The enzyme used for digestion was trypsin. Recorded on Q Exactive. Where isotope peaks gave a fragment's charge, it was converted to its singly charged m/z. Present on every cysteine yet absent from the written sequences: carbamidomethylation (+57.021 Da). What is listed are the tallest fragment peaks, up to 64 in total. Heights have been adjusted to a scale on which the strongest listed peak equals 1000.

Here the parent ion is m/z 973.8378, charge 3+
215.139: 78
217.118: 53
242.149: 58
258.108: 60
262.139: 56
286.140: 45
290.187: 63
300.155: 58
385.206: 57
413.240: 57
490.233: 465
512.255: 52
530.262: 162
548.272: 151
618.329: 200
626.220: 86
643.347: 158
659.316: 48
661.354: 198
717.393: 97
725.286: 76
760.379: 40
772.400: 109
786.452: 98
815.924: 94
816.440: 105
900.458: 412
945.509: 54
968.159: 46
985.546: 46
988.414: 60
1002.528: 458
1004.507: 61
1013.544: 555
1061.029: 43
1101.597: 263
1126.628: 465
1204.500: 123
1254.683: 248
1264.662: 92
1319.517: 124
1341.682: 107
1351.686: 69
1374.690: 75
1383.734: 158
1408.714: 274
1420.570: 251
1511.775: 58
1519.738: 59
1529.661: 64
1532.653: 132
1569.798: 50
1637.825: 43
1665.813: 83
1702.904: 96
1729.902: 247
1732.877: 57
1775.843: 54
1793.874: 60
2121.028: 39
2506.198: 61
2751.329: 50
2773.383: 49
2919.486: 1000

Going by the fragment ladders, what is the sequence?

The neutral mass of the precursor (m/z 973.8378, 3+) is 2918.492 Da.

y-ion ladder, read starting at the C-terminus, from H2O plus a proton (19.018):
y2 262.139: +243.121 = tentatively D + K, or R + S, order unknown
y4 490.233: +228.094 = tentatively D + L/I, or E + V, or M + P, or N + N, order unknown
y5 618.329: +128.096 = K
y6 717.393: +99.064 = V
y8 945.509: +228.116 = tentatively D + L/I, or E + V, order unknown
y9 1002.528: +57.019 = G
y10 1101.597: +99.069 = V
y11 1264.662: +163.065 = Y
y12 1351.686: +87.024 = S
y13 1408.714: +57.028 = G
y15 1665.813: +257.099 = tentatively A + W, or C(+57.02) + P, or E + Q, order unknown
y16 1793.874: +128.061 = Q
Last y -> MH+ (whole peptide): 1125.62 = a stretch that the mass alone does not identify

b-ion ladder, read starting at the N-terminus, from a single proton (1.007):
b? 659.316: +658.309 = a stretch that the mass alone does not identify
b? 772.400: +113.084 = L/I
b? 900.458: +128.058 = Q
b? 1013.544: +113.086 = L/I
b? 1126.628: +113.084 = L/I
b? 1254.683: +128.055 = Q
b? 1383.734: +129.051 = E
b? 1511.775: +128.041 = Q
b? 2773.383: +1261.608 = a stretch that the mass alone does not identify
From the final b ion to the whole peptide (MH+ minus water): 128.11 = K

Between the cleavages of b 2773.383 and y 262.139, by the precursor mass: 115.02 = D

Reading, N- to C-terminus: <gap 658.309>LQLLQEQGSYVG<gap 228.116>VK<gap 228.094>DK (unresolved stretches are given as masses). L is written for L/I.

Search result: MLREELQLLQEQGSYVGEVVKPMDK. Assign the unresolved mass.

The gap of 658.309 is MLREE, calculated 658.311.
The gap of 228.116 is EV, calculated 228.111.
The gap of 228.094 is PM, calculated 228.093.
The peptide's calculated mass is 2918.488 Da.

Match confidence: firm
Annotation:
mz,ion
2919.486,precursor+
1013.544,b8+
1126.628,b9+
490.233,y4+
1002.528,y9+
900.458,b7+
1408.714,y13+
1101.597,y10+
1254.683,b10+
618.329,y5+
1383.734,b11+
772.400,b6+
717.393,y6+
1264.662,y11+
1665.813,y15+
1351.686,y12+
1793.874,y16+
258.108,int. QE
1519.738,y14-NH3+
242.149,int. LQ
1511.775,b12+
385.206,int. VGEV
262.139,y2+
1775.843,y16-H2O+
945.509,y8+
2773.383,b24+
659.316,b5+
985.546,a8+
968.159,precursor-NH3+++
286.140,int. VGE
1637.825,b14-H2O+
760.379,y14-NH3++